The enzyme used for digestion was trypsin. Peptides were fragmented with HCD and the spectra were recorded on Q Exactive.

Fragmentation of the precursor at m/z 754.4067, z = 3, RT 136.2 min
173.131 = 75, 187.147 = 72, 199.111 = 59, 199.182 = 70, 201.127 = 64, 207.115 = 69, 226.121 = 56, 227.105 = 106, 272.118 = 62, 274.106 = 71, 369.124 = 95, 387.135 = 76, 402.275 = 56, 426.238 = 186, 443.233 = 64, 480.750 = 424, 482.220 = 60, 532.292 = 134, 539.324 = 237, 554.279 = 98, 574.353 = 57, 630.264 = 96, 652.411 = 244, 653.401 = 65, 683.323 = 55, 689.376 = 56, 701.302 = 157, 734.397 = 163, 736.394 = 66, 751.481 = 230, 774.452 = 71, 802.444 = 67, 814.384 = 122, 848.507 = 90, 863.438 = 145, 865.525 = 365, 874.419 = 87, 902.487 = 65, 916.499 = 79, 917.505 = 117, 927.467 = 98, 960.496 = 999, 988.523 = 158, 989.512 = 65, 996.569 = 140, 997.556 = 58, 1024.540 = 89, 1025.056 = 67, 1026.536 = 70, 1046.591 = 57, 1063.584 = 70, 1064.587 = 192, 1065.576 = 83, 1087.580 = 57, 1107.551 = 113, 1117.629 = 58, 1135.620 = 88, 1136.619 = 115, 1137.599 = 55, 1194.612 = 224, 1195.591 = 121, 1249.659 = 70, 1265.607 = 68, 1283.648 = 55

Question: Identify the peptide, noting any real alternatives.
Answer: SPQLILVNMASFPEC[Carbamidomethyl]TAAAIK
Estimated probability: 99%

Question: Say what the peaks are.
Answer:
internal PE-CO: 199.111
internal PQ: 226.121
internal PE: 227.105
internal PEC[Carbamidomethyl]-H2O: 369.124
internal PEC[Carbamidomethyl]: 387.135
y4: 402.275
b4: 426.238
y9++: 480.750
b5: 539.324
y10++: 554.279
y6: 574.353
internal PEC[Carbamidomethyl]TAA: 630.264
b6: 652.411
y7: 734.397
b7: 751.481
b8-NH3: 848.507
y8: 863.438
b8: 865.525
y9: 960.496
b9: 996.569
y20++: 1087.580
y10: 1107.551
b11-H2O: 1136.619
b11-NH3: 1137.599
y11: 1194.612

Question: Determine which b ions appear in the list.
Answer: b4, b5, b6, b7, b8 and b9.

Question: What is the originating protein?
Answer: Ribosome-recycling factor, mitochondrial (MRRF, Q96E11), residues 140 to 160.

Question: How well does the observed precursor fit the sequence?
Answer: Expected m/z 754.3938; deviation +17.1 ppm.

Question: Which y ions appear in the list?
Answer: y4, y6, y7, y8, y9, y10, y11 and y20.